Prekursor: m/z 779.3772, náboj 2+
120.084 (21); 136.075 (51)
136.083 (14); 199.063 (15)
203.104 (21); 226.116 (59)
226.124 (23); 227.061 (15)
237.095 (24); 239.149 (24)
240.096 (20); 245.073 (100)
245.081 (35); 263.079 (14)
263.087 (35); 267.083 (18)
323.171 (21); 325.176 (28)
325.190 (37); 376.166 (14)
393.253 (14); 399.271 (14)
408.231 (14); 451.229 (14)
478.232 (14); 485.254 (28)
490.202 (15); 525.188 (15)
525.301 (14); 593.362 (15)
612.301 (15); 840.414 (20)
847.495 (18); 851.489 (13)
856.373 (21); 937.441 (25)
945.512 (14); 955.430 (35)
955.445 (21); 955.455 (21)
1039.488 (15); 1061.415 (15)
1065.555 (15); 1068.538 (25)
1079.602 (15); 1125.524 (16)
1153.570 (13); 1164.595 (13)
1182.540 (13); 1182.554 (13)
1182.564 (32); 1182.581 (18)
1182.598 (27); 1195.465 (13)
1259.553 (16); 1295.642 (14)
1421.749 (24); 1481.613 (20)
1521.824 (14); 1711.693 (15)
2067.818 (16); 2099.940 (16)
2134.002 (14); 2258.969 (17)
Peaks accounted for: y2-H2O at 245.07, b3 at 325.19, y2 at 263.09, b9 at 1068.54, b8-H2O at 937.44, b8 at 955.46, b7 at 840.41, b11 at 1182.58, b5 at 525.30, y3 at 376.17, b12 at 1295.64
Putative IDs:
  VPQVTWEDIGGLED (0.99)
Modified residues: none
Formula: C69H104N16O25
Calculated mass: 1556.7359 Da
Mass error: +2.6 ppm
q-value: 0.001
From protein: Transitional endoplasmic reticulum ATPase (VCP, P55072)
Protein's organism: Homo sapiens
Order not shown by the fragments: V1-Q3, V4-T5, W6-E7, E13-D14

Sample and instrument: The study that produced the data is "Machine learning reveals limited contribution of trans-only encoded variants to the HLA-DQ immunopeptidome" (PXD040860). Sample species: Homo sapiens. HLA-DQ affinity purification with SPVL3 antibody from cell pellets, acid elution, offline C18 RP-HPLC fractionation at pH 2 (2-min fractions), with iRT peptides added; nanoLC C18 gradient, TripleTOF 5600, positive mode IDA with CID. Sample conditions: run type: fraction series; strain: IHW09061; material: HLA-homozygous B lymphoblastoid cells; medium: RPMI with 15% fetal bovine serum and sodium pyruvate; extract: HLA-DQ-bound peptides (SPVL3 antibody affinity eluate); fraction: RP-HPLC fraction 24. Data were acquired on peptides that had not been treated with a protease. Instrument = TripleTOF 5600.